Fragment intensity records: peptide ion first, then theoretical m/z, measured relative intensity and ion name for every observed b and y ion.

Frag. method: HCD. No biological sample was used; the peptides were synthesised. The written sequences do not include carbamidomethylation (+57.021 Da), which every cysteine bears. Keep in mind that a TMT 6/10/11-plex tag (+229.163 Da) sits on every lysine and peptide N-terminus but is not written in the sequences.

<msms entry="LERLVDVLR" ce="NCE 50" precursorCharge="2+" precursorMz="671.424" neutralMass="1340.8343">
<mz_values>175.119 288.203 343.254 371.245 387.271 420.779 472.297 478.292 502.298 584.369 601.367 628.398 714.451 741.482 840.550 955.577</mz_values>
<intensity_values>100 9 24 4 44 4 23 26 4 4 4 9 6 3 3 20</intensity_values>
<ann>"y1" "y2" "b1" "b4 2+" "y3" "b5 2+" "b2" "b6 2+" "y4" "b8 2+" "y5" "b3" "y6" "b4" "b5" "b6"</ann>
</msms>

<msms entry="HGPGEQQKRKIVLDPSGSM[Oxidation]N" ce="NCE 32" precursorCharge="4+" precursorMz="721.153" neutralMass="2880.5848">
<mz_values>133.061 280.096 367.128 367.229 608.234 682.756 683.063 707.367 720.451 758.793 820.155 839.162 868.173 917.184</mz_values>
<intensity_values>12 9 3 3 17 3 1 1 4 100 7 11 13 5</intensity_values>
<ann>"y1" "y2" "y3" "b1" "y6" "b12 3+" "y14 3+" "b5" "b13 3+" "b14 3+" "b16 3+" "b17 3+" "b18 3+" "b19 3+"</ann>
</msms>

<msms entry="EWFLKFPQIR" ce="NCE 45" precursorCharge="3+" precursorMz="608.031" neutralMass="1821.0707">
<mz_values>175.119 288.203 359.213 513.314 545.292 581.855 655.389 660.383 692.361 805.445 824.487 1017.641 1130.725</mz_values>
<intensity_values>100 14 62 40 46 44 8 26 56 26 9 9 10</intensity_values>
<ann>"y1" "y2" "b1" "y4" "b2" "b5 2+" "b6 2+" "y5" "b3" "b4" "b9 2+" "y6" "y7"</ann>
</msms>

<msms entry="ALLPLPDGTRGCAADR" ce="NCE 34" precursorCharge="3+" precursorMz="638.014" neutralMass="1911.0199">
<mz_values>175.119 301.207 414.291 482.225 527.375 588.265 649.272 693.333 737.512 749.875 806.417 869.461 949.592</mz_values>
<intensity_values>29 8 13 100 30 2 3 7 5 2 2 9 6</intensity_values>
<ann>"y1" "b1" "b2" "y9 2+" "b3" "y11 2+" "y6" "y13 2+" "b5" "y14 2+" "y15 2+" "b15 2+" "b7"</ann>
</msms>

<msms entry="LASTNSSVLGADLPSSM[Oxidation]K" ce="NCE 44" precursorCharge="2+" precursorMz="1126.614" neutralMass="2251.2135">
<mz_values>343.254 376.276 414.291 501.323 523.311 602.371 716.414 794.428 803.446 890.478 989.547 1102.631 1159.652 1230.689 1345.716</mz_values>
<intensity_values>100 54 67 44 2 20 32 4 32 50 18 11 7 3 12</intensity_values>
<ann>"b1" "y1" "b2" "b3" "y2" "b4" "b5" "y5" "b6" "b7" "b8" "b9" "b10" "b11" "b12"</ann>
</msms>